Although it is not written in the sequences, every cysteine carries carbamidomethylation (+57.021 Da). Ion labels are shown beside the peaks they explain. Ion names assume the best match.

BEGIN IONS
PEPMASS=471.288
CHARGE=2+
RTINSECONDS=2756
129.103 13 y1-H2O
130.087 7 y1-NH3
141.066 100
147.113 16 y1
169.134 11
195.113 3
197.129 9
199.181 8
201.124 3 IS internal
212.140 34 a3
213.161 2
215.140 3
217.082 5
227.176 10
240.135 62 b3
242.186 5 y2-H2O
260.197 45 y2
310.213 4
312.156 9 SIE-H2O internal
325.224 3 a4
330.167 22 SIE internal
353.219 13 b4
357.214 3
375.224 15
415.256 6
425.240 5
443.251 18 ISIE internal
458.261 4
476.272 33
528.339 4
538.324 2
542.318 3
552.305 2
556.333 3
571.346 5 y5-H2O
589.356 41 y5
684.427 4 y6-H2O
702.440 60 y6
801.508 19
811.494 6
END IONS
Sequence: PAAISIEIK [low]
Observed mass: 940.561 Da

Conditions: The material is from Homo sapiens. Experimental condition: material: lens fiber cells; extract: urea-insoluble fraction. Digest: trypsin. Instrument: Q Exactive, HCD.